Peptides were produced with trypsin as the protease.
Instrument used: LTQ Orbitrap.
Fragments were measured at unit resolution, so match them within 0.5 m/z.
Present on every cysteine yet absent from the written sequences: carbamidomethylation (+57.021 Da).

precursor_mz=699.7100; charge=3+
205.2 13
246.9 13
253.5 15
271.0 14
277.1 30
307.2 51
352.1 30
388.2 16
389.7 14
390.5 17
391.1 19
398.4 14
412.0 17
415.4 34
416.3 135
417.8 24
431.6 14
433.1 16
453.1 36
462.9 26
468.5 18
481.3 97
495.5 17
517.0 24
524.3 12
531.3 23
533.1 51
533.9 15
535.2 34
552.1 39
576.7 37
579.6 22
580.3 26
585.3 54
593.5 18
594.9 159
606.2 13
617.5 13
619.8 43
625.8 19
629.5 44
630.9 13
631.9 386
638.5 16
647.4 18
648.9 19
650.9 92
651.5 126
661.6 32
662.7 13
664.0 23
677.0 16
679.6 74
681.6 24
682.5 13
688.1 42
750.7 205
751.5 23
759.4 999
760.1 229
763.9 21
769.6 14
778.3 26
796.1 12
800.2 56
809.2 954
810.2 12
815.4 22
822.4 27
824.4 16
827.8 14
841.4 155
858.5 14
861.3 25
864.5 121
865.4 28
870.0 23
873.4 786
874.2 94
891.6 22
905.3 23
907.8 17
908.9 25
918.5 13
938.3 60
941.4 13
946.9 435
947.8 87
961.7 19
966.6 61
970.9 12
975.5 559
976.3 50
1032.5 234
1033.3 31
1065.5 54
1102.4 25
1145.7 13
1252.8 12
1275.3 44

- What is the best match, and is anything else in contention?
  FGFEVDTLRPIKYDQIR (0.99)

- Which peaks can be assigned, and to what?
  y(3) +QIR	416.3
y(4) +D	531.3
y(6) +KY	822.4
y(8) +PI	1032.5
y(9)++ +R	594.9
y(10)++ +L	651.5
y(12)++ +DT	759.4
y(13)++ +V	809.2
y(14)++ +E	873.4
y(15)++ +F	946.9
y(15)+++	631.9
y(16)++ +G	975.5
y(16)+++	650.9
b(3) +FGF	352.1
b(4) +E	481.3
b(5) +V	580.3
b(9)	1065.5
b(14)++	841.4
y(14)-H2O++	864.5
b(7)-H2O	778.3
y(12)-H2O++ or y(12)-NH3++	750.7
y(8) isotope	1033.3

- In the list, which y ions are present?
  y3, y4, y6, y8, y9, y10, y12, y13, y14, y15 and y16.